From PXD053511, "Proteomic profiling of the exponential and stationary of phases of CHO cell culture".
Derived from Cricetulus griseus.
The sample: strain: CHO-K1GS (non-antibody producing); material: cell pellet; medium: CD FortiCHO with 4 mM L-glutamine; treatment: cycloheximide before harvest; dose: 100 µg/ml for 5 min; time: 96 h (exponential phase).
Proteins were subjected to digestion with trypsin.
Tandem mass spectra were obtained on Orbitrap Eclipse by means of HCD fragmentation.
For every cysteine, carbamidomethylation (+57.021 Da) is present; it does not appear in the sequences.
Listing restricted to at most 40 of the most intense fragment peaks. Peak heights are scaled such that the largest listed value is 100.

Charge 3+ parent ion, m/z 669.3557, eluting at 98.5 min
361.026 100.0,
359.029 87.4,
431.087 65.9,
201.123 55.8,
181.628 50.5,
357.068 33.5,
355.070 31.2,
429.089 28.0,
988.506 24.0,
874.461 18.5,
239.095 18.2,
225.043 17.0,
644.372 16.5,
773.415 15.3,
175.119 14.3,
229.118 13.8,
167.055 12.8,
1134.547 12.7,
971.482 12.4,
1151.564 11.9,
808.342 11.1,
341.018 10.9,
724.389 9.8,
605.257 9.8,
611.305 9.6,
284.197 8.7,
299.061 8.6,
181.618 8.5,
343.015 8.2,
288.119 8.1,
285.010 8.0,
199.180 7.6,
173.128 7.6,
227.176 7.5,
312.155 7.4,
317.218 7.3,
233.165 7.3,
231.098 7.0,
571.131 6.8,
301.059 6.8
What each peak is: y3 (317.22), y6 (644.37), y7 (773.42), y8 (874.46), y9 (988.51), y10 (1151.56), b2 (229.12), y9-NH3 (971.48), y10-NH3 (1134.55), b3-H2O (312.16), b6-H2O (611.31), b7-H2O (724.39), a2 (201.12), int. GLL (284.20), int. TEG (288.12)
Likeliest peptide: DLTEGLLLYNTENNVGLK
Estimated probability: 90%
Chemical formula: C88H144N22O31
Error: +4.2 ppm
Bond coverage: 7 of 17
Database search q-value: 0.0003
Precursor neutral mass: 2005.045 Da
Order not shown by the fragments: D1-L2, T3-L8, N13-V15, G16-K18